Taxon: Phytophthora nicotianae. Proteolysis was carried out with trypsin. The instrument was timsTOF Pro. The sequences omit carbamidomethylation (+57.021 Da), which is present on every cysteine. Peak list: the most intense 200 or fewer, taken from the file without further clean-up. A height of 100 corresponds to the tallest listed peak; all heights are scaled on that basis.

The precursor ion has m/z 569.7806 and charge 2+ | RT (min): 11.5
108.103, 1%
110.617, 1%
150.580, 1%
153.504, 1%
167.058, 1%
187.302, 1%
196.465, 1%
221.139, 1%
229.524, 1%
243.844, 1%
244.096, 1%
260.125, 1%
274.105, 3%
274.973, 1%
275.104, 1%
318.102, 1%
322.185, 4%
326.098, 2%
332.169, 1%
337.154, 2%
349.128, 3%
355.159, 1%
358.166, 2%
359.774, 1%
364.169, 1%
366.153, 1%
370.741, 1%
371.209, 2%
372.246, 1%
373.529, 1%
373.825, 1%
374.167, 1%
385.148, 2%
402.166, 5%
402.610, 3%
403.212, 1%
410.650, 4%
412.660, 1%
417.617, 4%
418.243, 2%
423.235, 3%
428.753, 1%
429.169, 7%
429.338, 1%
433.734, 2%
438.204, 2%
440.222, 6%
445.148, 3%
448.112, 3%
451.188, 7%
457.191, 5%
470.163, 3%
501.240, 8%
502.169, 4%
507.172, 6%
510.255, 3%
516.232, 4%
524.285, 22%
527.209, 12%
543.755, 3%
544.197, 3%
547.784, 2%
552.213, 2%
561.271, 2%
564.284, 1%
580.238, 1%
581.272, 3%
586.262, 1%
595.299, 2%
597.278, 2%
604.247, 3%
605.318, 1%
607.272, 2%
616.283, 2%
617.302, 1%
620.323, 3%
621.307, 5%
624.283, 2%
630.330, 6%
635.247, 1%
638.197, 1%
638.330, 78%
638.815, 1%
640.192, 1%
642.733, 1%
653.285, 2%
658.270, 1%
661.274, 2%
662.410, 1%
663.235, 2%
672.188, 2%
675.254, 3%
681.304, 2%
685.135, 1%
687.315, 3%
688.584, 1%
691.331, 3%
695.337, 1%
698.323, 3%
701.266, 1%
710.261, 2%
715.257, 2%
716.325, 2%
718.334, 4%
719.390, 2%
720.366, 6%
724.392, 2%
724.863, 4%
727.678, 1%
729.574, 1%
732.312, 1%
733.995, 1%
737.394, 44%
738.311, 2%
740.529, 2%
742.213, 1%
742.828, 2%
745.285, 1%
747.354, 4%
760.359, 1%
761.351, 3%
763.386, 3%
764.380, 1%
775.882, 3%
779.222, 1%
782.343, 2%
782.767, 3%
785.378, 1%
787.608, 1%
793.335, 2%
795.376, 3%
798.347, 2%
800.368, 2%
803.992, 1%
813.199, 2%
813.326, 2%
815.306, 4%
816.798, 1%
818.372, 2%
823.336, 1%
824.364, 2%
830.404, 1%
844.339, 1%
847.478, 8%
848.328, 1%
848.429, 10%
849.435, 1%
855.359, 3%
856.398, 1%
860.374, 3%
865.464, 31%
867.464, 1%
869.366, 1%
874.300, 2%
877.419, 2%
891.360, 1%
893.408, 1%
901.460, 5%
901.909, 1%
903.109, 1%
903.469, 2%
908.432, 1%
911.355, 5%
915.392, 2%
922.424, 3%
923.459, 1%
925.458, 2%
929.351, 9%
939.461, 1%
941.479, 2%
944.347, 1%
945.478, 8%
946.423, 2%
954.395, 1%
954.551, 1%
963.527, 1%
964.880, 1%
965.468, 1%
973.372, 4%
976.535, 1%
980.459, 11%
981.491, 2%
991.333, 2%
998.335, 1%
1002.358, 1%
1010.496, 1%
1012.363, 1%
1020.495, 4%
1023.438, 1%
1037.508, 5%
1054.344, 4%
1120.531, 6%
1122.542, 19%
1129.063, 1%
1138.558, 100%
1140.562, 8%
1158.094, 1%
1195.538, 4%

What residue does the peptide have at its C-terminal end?
R (arginine).

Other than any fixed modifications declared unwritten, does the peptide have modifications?
No.

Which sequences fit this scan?
TGDQVNTTFR
Confidence in the match: 99%
Could also be: none

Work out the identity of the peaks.
1138.558 = prec+, 638.330 = y5+, 737.394 = y6+, 865.464 = y7+, 524.285 = y4+, 848.429 = y7-NH3+, 501.240 = b5+, 720.366 = y6-NH3+, 621.307 = y5-NH3+, 1037.508 = y9+, 402.166 = b4+, 322.185 = y2+, 1020.495 = y9-NH3+, 423.235 = y3+, 510.255 = y9-H2O++, 620.323 = y5-H2O+, 698.323 = b7-H2O+, 274.105 = b3+, 716.325 = b7+, 719.390 = y6-H2O+, 561.271 = prec-NH3++, 597.278 = b6-H2O+, 946.423 = b9-H2O+, 374.167 = a4+, 849.435 = y7-NH3+ iso1

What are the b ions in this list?
b3, b4, b5 and b7.

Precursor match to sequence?
By calculation the m/z is 569.7780, which means an error of +4.6 ppm.

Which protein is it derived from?
Ras-related protein Rab-28 (AM587_10015244, A0A0W8BYM0), residues 175 to 184; it is shared, with other genes numbering 3.

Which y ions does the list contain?
y2, y3, y4, y5, y6, y7 and y9.